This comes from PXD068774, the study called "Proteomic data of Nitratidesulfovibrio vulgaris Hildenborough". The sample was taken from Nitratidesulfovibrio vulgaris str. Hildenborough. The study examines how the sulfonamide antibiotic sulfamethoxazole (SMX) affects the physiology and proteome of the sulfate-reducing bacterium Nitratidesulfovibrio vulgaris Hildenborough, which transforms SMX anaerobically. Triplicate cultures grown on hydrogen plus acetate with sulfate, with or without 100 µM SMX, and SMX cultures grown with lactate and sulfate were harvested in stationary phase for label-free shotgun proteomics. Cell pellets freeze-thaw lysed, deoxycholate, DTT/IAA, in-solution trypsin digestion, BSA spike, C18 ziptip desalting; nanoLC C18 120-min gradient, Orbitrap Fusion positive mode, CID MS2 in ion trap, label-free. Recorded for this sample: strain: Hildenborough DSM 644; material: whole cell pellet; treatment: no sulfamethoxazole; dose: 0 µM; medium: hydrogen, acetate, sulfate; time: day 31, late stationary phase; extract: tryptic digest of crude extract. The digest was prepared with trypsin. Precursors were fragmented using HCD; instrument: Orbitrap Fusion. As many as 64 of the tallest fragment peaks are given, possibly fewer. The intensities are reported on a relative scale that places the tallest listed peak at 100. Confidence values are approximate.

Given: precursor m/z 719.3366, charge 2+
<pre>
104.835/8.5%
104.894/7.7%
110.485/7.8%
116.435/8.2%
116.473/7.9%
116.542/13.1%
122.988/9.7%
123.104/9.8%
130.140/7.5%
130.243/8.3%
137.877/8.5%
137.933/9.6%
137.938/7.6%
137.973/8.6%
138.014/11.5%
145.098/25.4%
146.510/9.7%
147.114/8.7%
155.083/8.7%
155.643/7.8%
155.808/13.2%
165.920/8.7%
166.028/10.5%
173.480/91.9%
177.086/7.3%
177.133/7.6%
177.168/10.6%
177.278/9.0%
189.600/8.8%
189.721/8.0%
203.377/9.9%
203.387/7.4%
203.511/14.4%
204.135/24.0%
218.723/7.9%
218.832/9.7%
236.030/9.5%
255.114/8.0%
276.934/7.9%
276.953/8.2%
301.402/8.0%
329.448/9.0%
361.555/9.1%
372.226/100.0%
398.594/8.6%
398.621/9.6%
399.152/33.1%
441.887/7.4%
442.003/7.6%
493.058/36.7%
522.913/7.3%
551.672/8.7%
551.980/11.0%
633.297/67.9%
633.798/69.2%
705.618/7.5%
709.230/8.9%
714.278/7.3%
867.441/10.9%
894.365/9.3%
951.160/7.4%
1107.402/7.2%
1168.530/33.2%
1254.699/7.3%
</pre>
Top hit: TAPGEDFNAYPAGK
ID confidence: 90%
Modified residues: none | Monoisotopic mass: 1436.6572 Da | Precursor mass error: +1.0 ppm | Backbone bonds with an ion: 6 of 13 | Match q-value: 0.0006 | Source protein: Methyl-accepting chemotaxis protein (DVU_2585, Q728L8) | Taxon: Nitratidesulfovibrio vulgaris | Precursor neutral mass: 1436.659 Da
Peak annotations:
147.114,y1 +K
204.135,y2 +G
372.226,y4 +PA
867.441,y8
1168.530,y11 +GED
633.297,y12++ +P
155.083,b2-H2O
145.098,a2
399.152,int PGED
633.798,y12++ isotope